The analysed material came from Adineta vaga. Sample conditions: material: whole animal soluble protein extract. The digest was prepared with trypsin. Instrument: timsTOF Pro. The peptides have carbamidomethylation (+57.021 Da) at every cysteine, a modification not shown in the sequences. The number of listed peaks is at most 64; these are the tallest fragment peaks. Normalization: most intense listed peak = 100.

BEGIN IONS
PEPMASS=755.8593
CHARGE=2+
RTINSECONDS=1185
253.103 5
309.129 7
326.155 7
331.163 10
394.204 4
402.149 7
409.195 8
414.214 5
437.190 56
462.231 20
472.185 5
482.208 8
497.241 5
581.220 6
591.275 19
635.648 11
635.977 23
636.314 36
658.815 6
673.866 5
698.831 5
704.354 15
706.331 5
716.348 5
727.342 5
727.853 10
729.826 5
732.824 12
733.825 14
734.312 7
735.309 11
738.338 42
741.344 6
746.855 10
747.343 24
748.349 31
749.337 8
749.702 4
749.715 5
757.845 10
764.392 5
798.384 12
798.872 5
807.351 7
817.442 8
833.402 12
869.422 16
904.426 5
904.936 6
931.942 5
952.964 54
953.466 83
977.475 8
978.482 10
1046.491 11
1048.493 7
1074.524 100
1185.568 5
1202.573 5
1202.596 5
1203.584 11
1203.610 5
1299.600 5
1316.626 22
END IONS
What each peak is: 462.231 -> y4; 591.275 -> y5 +E; 704.354 -> y6 +L; 817.442 -> y7 +L; 977.475 -> y8 +C; 1074.524 -> y9 +P; 1202.573 -> y10 +Q; 1316.626 -> y11 +N; 658.815 -> y11++; 727.342 -> y12++ +H; 309.129 -> b3 +GHN; 437.190 -> b4 +Q; 807.351 -> b7 +PCL; 1185.568 -> y10-NH3; 1299.600 -> y11-NH3; 409.195 -> a4; 746.855 -> p-H2O++; 747.343 -> p-NH3++; 978.482 -> y8 13C
Top hit: GHNQPCLLEGTER, confident, 99%
Mods: only the fixed ones
Elemental formula: C61H99N21O22S
Theoretical neutral mass: 1509.6994 Da
Bond coverage: 9 of 12
Precursor neutral mass: 1509.704 Da
Residues the ladder does not order: G10-R13